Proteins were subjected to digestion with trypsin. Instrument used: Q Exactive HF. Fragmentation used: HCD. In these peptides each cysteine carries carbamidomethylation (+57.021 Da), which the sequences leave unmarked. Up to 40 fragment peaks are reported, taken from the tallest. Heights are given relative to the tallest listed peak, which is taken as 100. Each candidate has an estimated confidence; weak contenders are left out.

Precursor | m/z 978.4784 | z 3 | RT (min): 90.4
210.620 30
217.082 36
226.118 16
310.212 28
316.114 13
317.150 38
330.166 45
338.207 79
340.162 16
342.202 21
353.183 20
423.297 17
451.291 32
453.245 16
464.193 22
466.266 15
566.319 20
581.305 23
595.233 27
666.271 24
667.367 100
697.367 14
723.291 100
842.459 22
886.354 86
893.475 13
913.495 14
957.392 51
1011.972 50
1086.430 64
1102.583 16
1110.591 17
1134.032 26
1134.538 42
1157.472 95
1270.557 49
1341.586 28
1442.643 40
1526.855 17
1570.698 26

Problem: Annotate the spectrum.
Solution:
464.193 → y3+ +CER
595.233 → y4+ +M
666.271 → y5+ +A
723.291 → y6+ +G
886.354 → y7+ +Y
957.392 → y8+ +A
1086.430 → y9+ +E
1157.472 → y10+ +A
1270.557 → y11+ +I
1341.586 → y12+ +A
1442.643 → y13+ +T
1570.698 → y14+ +Q
1011.972 → y18++
1134.032 → y20++ +PF
338.207 → b3+ +[-17.0265]-QLI
451.291 → b4+ +L
566.319 → b5+ +D
667.367 → b6+ +T
893.475 → b8-H2O+
310.212 → a3+
423.297 → a4+
217.082 → internal DT
226.118 → internal PQ
330.166 → internal LDT
340.162 → internal PQN
342.202 → internal ILD
453.245 → internal PQNL
581.305 → internal PQNLQ
697.367 → internal PFPQNL
1134.538 → y20++ M+1

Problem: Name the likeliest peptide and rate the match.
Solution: [-17.0265]-QLILDTPFPQNLQTAIAEAYGAMCER, 99%

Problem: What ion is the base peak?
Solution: The ion b6+ accounts for m/z 667.367: the first 6 residues (QLILDT), charge 1+.